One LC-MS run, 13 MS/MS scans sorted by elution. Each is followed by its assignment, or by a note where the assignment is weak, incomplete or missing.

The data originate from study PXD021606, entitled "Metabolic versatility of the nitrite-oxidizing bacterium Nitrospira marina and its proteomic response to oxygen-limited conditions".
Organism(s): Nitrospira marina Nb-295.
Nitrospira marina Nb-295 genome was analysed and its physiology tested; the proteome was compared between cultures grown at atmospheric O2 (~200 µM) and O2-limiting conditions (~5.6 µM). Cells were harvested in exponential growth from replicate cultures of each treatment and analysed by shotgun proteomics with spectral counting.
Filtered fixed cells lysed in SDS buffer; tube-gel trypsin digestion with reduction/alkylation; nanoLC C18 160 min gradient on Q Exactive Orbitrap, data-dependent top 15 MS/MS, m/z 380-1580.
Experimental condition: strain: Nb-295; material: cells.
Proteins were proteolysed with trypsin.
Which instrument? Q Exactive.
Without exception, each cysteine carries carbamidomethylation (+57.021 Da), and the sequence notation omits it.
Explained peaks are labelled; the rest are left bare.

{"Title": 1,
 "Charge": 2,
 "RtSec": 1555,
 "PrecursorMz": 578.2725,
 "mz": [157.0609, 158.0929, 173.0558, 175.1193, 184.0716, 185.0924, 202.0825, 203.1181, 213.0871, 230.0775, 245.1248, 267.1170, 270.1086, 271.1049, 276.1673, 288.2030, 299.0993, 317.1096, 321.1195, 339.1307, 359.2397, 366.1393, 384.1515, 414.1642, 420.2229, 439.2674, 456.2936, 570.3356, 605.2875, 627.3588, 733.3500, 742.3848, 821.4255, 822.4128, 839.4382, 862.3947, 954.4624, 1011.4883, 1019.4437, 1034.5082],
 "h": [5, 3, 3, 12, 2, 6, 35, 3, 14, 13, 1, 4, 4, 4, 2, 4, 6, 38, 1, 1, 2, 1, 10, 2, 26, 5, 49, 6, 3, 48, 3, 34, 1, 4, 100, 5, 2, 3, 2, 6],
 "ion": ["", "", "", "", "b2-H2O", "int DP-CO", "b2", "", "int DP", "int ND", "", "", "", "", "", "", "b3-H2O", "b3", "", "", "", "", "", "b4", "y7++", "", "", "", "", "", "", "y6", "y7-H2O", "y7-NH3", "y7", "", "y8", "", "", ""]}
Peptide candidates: {"SNDPKTFAEF": "35%"}
Observed mass: 1154.530 Da

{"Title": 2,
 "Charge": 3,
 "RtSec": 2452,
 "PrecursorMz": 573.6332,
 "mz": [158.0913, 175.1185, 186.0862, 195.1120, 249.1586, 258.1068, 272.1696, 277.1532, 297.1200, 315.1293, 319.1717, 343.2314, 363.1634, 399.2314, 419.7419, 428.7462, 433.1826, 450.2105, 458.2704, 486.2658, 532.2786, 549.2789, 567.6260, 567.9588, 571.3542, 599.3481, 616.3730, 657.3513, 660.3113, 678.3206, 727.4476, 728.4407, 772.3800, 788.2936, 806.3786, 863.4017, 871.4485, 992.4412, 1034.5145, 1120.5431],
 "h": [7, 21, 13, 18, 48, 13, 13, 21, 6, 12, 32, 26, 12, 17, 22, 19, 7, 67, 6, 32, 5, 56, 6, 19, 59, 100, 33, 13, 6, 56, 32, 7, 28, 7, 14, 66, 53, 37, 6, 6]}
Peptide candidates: no reliable match
Observed mass: 1717.878 Da

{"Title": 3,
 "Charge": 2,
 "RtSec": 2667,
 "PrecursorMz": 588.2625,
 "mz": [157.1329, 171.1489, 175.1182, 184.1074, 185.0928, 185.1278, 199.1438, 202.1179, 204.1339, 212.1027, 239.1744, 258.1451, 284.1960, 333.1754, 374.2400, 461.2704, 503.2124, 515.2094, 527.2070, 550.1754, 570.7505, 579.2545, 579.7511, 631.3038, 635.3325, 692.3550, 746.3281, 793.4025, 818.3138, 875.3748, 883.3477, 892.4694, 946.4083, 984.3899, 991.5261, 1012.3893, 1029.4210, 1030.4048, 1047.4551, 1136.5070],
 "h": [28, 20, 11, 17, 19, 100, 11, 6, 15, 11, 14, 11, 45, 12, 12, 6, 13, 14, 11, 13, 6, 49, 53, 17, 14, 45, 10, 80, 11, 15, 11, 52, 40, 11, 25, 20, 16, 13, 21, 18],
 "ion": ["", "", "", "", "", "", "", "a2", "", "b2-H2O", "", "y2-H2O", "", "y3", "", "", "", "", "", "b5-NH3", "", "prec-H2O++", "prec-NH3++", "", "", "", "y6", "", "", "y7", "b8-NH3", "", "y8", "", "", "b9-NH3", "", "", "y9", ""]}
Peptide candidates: {"QTAEDYLGEK with a sodium ion in place of a proton (+21.982 Da) (unlocalised)": "90%"}
Observed mass: 1174.510 Da

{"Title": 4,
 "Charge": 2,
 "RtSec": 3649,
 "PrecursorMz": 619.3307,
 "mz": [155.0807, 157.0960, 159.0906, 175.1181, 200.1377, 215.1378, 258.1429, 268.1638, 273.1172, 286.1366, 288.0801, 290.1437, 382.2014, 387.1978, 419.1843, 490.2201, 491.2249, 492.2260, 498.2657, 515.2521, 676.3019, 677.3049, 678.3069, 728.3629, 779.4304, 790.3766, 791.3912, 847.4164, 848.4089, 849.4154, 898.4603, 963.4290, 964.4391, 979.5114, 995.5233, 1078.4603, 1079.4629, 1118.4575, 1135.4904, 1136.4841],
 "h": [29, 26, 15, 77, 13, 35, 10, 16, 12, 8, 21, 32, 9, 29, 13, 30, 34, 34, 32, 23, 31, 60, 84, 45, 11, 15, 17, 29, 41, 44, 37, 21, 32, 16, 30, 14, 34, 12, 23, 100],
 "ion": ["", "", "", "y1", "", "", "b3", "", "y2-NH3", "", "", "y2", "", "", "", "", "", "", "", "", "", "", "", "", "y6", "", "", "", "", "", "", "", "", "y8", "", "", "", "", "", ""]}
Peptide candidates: {"SAVAELTFKDR at M+1": "40%"}
Observed mass: 1236.647 Da (M+1 peak)

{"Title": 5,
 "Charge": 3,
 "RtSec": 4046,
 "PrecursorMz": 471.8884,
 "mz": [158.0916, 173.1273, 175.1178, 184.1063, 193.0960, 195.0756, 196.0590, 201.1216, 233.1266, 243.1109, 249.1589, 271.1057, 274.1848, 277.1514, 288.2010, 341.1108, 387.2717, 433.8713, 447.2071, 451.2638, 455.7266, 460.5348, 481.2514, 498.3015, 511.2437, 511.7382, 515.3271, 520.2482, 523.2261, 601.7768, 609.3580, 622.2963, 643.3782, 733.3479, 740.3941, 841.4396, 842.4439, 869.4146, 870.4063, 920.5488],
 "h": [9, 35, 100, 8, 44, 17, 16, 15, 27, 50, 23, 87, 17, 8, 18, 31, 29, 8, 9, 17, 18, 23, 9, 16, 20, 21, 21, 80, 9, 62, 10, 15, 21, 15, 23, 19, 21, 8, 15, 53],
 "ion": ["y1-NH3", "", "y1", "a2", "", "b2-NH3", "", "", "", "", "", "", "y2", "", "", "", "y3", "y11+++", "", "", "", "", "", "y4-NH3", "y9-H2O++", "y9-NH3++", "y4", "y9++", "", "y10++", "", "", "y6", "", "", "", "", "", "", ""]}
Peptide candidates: {"NPYENMGAQLVR + a sodium ion in place of a proton (+21.982 Da) (site open)": "90%"}
Observed mass: 1412.643 Da

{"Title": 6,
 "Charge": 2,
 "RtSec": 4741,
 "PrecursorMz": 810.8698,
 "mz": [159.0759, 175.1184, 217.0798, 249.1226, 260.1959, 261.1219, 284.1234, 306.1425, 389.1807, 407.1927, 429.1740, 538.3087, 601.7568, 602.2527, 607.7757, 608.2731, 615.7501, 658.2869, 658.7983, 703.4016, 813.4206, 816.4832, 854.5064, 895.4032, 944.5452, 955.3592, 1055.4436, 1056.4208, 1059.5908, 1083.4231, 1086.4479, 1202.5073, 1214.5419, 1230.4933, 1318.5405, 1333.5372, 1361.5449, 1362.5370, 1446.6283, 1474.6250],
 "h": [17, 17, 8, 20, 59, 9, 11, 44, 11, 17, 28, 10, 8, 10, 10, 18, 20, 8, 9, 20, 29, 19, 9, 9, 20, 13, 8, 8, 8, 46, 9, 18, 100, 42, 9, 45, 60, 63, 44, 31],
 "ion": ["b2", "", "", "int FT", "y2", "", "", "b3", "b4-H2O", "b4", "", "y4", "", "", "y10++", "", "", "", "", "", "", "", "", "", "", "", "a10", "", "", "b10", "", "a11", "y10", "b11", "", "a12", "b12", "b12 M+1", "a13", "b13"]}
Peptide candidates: {"TGFTPGQENEFMIK with a sodium ion in place of a proton (+21.982 Da) (unlocalised)": "90%"}
Observed mass: 1619.725 Da

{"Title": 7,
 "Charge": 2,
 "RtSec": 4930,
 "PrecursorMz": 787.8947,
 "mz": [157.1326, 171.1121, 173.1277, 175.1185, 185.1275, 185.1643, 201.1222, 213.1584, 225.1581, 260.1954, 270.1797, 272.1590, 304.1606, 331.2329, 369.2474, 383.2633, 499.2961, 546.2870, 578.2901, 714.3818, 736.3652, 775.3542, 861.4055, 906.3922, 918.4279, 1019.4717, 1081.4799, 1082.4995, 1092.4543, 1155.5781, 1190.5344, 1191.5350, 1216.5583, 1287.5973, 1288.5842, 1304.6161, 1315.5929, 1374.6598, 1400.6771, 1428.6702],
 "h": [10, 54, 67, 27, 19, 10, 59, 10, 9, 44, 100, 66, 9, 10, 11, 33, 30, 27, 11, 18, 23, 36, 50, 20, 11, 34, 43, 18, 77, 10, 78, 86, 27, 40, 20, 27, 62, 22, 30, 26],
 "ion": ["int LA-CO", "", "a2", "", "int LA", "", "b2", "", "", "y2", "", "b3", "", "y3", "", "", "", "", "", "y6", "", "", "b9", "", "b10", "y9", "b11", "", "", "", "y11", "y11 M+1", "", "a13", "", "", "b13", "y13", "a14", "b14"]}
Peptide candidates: {"SLAIGNPADGYYALK, carrying a sodium ion in place of a proton (+21.982 Da) at an undetermined site": "90%"}
Observed mass: 1573.775 Da
Likely co-fragmented peptide: AVVIVGEMGGDLEER (2+), giving b2 171.1121, y1 175.1185, b3 270.1797, y2 304.1606, b4 383.2633, y4 546.2870, y7 775.3542, y8 906.3922, y10 1092.4543, y12 1304.6161

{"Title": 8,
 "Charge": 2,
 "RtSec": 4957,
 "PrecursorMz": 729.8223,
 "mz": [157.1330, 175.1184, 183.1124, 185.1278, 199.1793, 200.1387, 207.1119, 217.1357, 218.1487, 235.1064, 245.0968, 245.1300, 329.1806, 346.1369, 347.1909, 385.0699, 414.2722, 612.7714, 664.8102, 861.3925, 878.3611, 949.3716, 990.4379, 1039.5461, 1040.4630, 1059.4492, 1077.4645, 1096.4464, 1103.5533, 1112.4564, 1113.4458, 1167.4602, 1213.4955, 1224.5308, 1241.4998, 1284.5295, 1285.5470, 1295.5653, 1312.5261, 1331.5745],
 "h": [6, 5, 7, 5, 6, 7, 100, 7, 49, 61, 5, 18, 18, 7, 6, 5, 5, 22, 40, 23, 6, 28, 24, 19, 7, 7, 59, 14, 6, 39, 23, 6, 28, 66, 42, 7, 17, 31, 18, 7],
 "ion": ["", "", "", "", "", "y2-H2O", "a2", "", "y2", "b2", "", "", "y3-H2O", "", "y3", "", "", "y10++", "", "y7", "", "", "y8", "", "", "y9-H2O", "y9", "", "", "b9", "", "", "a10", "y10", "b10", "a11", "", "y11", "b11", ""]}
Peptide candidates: {"YAFSEYISEEAK plus a sodium ion in place of a proton (+21.982 Da), site not determined": "90%"}
Protein: 2-oxoacid:ferredoxin oxidoreductase, beta subunit (forB, A0A0K2G8D4) | Location: 262-273 | Observed mass: 1457.630 Da

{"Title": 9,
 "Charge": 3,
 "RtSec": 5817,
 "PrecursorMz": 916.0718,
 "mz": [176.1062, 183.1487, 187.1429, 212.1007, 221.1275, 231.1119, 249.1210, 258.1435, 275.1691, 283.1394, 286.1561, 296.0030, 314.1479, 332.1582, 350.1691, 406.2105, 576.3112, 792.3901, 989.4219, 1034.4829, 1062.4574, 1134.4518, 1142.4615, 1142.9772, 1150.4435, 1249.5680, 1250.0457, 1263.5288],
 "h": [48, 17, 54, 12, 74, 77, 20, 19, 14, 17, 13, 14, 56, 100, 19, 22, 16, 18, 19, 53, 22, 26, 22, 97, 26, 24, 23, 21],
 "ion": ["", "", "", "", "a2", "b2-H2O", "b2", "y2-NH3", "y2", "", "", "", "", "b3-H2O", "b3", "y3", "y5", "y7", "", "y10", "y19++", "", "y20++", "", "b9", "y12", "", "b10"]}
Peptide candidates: {"FTTICFDNELYANTGGQESGLMQK, carrying a sodium ion in place of a proton (+21.982 Da) at an undetermined site": "40%"}
Observed mass: 2745.194 Da

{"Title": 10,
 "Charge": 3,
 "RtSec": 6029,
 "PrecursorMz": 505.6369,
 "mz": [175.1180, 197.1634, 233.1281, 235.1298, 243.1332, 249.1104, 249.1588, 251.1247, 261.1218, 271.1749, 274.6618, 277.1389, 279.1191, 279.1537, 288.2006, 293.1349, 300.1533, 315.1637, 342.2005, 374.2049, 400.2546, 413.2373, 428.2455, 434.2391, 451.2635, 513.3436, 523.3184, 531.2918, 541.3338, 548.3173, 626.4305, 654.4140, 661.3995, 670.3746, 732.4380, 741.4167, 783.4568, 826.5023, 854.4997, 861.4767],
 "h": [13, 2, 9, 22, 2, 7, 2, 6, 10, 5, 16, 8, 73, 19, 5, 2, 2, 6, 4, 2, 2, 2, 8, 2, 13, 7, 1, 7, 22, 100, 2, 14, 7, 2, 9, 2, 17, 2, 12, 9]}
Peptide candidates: no confident match
Observed mass: 1513.889 Da

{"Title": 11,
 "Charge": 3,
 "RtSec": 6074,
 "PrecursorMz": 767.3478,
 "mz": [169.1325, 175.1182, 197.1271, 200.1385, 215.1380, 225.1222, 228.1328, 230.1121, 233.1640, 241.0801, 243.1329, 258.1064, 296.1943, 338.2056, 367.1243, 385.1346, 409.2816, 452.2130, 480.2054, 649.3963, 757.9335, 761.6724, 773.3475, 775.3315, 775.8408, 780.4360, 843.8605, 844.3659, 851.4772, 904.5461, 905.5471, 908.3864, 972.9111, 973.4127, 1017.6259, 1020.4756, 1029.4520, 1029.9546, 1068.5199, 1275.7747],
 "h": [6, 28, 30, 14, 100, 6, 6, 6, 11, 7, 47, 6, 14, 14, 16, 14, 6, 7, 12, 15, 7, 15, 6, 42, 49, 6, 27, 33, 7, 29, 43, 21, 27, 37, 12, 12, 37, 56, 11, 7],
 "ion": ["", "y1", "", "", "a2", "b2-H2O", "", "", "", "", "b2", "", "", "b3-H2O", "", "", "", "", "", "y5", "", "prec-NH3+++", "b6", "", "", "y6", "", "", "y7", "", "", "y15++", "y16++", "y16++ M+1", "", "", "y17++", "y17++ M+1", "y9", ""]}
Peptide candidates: {"EILEEHPMCAGCAMTLFIR with a sodium ion in place of a proton (+21.982 Da); the site is not settled": "90%"}
Observed mass: 2299.022 Da

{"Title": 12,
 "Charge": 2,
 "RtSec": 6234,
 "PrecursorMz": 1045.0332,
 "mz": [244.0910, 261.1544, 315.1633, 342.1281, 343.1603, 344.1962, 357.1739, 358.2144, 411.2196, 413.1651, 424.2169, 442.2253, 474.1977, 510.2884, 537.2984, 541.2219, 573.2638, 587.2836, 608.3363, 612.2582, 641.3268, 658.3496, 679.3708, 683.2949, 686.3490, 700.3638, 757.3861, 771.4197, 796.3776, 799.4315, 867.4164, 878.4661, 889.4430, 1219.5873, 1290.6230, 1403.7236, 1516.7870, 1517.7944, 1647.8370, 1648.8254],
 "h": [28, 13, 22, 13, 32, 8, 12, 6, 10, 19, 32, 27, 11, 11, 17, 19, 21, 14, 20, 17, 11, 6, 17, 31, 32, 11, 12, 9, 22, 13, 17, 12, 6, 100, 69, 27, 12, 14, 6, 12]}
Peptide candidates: no reliable match
Observed mass: 2088.052 Da

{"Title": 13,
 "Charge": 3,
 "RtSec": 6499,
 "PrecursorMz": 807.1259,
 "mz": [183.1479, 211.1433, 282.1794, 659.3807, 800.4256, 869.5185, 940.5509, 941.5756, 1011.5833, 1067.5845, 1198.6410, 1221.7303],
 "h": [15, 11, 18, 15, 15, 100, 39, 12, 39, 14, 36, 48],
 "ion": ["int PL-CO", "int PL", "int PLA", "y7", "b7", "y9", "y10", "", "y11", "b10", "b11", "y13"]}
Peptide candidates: {"KLVD[Methyl]IGCPAVMPLAAPIGSGLGIR": "30%", "K[Methyl]LVDIGCPAVMPLAAPIGSGLGIR": "10%"}
Same sequence; the site is what is uncertain.
Observed mass: 2418.356 Da